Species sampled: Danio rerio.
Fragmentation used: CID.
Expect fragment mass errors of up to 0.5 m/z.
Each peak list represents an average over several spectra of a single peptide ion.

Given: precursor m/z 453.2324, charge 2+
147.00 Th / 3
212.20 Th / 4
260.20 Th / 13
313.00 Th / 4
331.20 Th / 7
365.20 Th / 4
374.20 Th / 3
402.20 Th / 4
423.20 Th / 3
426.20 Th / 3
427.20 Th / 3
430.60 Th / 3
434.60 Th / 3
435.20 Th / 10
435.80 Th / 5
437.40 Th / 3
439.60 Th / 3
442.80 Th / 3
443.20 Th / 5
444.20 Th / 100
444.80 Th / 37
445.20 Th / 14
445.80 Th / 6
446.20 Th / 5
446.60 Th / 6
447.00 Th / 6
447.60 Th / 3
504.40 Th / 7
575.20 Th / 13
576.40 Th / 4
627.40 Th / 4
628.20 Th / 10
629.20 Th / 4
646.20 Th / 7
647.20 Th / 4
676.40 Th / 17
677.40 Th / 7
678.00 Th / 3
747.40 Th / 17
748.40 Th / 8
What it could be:
#1 ASATAEDIK (0.99)
Modifications: none; Molecular formula: C37H64N10O16; Matched intensity: 60%; Bond coverage: 6 of 8; Order not fixed by the main ion series: A1-S2, E6-D7
Assigned peaks:
147.00 Th / 3 y1
212.20 Th / 4 b3-H2O
260.20 Th / 13 y2
313.00 Th / 4 none
331.20 Th / 7 b4
365.20 Th / 4 none
374.20 Th / 3 none
402.20 Th / 4 b5
423.20 Th / 3 none
426.20 Th / 3 none
427.20 Th / 3 none
430.60 Th / 3 none
434.60 Th / 3 none
435.20 Th / 10 none
435.80 Th / 5 none
437.40 Th / 3 none
439.60 Th / 3 none
442.80 Th / 3 none
443.20 Th / 5 none
444.20 Th / 100 prec-H2O^2
444.80 Th / 37 none
445.20 Th / 14 none
445.80 Th / 6 none
446.20 Th / 5 none
446.60 Th / 6 none
447.00 Th / 6 none
447.60 Th / 3 none
504.40 Th / 7 y4
575.20 Th / 13 y5
576.40 Th / 4 none
627.40 Th / 4 none
628.20 Th / 10 b7-H2O
629.20 Th / 4 b7-H2O 13C
646.20 Th / 7 b7
647.20 Th / 4 none
676.40 Th / 17 y6
677.40 Th / 7 y6 13C
678.00 Th / 3 none
747.40 Th / 17 y7
748.40 Th / 8 y7 13C